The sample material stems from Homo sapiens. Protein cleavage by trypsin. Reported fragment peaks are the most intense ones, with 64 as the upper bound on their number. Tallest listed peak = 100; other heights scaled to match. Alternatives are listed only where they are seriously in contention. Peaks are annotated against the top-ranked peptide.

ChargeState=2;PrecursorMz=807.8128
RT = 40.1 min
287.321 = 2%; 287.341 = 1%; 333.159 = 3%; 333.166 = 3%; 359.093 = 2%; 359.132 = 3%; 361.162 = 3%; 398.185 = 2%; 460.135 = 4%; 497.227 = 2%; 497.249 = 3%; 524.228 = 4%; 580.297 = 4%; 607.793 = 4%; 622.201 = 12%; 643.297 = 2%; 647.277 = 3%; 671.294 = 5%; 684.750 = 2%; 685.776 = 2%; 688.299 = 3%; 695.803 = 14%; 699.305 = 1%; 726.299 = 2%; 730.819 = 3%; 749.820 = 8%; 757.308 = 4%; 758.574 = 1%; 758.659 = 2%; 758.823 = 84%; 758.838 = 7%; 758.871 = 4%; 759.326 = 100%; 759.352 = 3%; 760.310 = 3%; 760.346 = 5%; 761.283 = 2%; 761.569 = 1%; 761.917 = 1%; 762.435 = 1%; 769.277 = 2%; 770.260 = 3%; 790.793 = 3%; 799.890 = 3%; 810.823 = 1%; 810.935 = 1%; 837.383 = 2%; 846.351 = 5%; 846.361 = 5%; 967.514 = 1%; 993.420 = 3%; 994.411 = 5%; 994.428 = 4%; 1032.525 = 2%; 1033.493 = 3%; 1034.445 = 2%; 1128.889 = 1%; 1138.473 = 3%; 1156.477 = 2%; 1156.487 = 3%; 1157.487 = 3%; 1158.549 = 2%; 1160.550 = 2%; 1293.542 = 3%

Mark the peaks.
[(759.326, "y5"), (846.351, "y6 +S"), (993.420, "y7 +F"), (1156.487, "y8 +Y"), (1293.542, "y9 +H"), (647.277, "y9 2+"), (695.803, "y10 2+ +P"), (622.201, "b5"), (769.277, "b6 +F"), (1138.473, "y8-H2O"), (361.162, "b4-H3PO4"), (524.228, "b5-H3PO4"), (671.294, "b6-H3PO4"), (1158.549, "b10-H3PO4"), (758.823, "precursor-H3PO4 2+"), (398.185, "internal-PHY"), (1157.487, "y8 isotope")]

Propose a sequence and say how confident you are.
  GS(ph)PHYFSPFRPY(ph)	0.99

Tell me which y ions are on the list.
y5, y6, y7, y8, y9 and y10.

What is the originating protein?
Serine/arginine-rich splicing factor 9 (SRSF9, Q13242), residues 210 to 221.

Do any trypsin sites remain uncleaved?
No.

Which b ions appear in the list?
b5 and b6.